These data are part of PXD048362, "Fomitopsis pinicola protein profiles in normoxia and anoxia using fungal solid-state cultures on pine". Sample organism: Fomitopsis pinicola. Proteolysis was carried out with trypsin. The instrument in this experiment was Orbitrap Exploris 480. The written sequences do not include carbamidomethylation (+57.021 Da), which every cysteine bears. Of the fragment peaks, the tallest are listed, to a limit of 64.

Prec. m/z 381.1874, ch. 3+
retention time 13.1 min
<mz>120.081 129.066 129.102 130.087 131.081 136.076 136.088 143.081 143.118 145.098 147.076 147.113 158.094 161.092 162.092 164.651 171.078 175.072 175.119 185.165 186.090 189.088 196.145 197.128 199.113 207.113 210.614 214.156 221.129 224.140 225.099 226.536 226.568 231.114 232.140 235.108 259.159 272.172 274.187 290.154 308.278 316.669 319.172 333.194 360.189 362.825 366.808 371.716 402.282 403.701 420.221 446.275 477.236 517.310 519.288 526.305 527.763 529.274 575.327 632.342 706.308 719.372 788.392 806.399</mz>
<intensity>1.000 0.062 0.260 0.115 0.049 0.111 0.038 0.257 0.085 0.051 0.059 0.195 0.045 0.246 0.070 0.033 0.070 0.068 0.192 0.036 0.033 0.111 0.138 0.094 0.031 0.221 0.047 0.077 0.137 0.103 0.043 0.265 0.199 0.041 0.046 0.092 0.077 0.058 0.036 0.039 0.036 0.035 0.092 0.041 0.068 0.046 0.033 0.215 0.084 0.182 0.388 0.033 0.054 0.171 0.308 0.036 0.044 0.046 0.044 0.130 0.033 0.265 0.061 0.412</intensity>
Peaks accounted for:
mz,ion
147.113,y1
402.282,y3
517.310,y4
259.159,y4++
632.342,y5
316.669,y5++
719.372,y6
360.189,y6++
806.399,y7
403.701,y7++
477.236,y8++
527.763,y9++
189.088,b2
129.102,y1-H2O
130.087,y1-NH3
788.392,y7-H2O
171.078,b2-H2O
161.092,a2
147.076,internal SS-CO
175.072,internal SS
207.113,internal FS-CO
235.108,internal FS
120.081,imm(F)
Call: STFSSDDRVK
Confidence: 99%
Chemical formula: C47H76N14O19
Precursor mass error: -0.7 ppm
Intensity explained: 52%
Backbone bonds with an ion: 8 of 9
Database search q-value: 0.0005
From protein: Phospholipase A-2-activating protein (FOMPIDRAFT_1038034, S8E0D1)
Neutral mass: 1140.540 Da